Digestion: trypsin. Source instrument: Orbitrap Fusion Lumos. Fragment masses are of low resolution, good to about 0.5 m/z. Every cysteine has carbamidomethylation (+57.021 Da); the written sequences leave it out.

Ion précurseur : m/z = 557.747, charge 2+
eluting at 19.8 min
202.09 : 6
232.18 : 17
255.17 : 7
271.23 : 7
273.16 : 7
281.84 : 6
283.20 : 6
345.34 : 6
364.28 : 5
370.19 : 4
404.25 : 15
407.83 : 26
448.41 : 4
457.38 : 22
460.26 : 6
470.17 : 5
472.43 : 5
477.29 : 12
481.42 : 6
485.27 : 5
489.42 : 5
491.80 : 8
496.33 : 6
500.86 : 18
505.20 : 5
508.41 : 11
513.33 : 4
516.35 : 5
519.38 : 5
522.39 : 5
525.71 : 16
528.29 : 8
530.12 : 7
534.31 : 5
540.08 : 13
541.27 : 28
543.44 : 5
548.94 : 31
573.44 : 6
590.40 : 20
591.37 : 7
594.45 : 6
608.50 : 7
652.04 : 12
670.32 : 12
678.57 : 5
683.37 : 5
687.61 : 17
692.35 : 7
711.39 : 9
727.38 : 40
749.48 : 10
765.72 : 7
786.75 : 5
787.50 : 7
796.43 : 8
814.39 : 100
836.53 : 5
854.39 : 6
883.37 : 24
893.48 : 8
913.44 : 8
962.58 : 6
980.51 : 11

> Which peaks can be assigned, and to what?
{"y2": 232.18, "y4": 404.25, "y5": 541.27, "y6": 670.32, "y7": 727.38, "y7(2+)": 364.28, "y8": 814.39, "y8(2+)": 407.83, "y9": 913.44, "y9(2+)": 457.38, "y10(2+)": 500.86, "b3": 202.09, "b8": 711.39, "b10": 883.37, "y8-H2O": 796.43, "b4-H2O": 283.20, "b5-H2O": 370.19, "a4": 273.16, "a8": 683.37, "precursor-H2O(2+)": 548.94}

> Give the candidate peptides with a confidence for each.
GGSVSGEHGDGR (prob. 0.99)

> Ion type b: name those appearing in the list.
b3, b8 and b10.

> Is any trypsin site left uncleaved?
It has none.

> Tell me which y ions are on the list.
y2, y4, y5, y6, y7, y8, y9 and y10.